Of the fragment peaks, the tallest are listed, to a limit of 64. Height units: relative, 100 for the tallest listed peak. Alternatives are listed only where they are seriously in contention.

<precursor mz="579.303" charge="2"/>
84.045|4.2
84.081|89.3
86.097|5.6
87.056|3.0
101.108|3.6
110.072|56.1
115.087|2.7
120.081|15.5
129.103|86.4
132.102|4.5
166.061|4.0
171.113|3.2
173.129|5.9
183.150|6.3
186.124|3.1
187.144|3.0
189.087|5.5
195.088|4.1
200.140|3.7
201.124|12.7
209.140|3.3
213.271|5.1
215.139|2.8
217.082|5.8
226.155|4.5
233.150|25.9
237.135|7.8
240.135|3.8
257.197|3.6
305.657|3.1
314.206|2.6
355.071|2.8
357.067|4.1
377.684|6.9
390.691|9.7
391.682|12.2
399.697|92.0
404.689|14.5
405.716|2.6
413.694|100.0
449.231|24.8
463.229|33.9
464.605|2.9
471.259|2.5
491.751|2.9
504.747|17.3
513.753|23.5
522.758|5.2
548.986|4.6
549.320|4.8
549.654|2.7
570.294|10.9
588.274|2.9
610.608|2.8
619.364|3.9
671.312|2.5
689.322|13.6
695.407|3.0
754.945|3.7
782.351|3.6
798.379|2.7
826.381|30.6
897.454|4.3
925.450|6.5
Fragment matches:
84.045	Imm-E-H2O
86.097	Imm-L/I
110.072	Imm-H
132.102	y1
173.129	int VT-CO
189.087	a2
201.124	int VT
209.140	int HV-CO
215.139	y2-H2O
217.082	b2
233.150	y2
237.135	int HV
314.206	y3-H2O
404.689	b7-H2O++
413.694	b7++
463.229	b8++
471.259	y8++
504.747	b9-H2O++
513.753	b9++
570.294	precursor-H2O++
588.274	b5
671.312	b6-H2O
689.322	b6
826.381	b7
897.454	a8
925.450	b8
Call: SESRQTHVTL
Posterior probability: 0.99
Modifications: none
Formula: C47H80N16O18
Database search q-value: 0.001
Protein: Kelch-like protein 17 (KLHL17, Q6TDP4)
Precursor neutral mass: 1156.591 Da

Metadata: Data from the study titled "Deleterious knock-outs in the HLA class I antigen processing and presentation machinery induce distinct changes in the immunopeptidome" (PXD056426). The origin of the sample is Homo sapiens. The sample: strain: HAP1; material: cultured cells; extract: HLA class I immunopeptides (W6/32 immunoprecipitation). Digestion: none; peptides measured without protease treatment. Spectra from Q Exactive HF, fragmentation method HCD.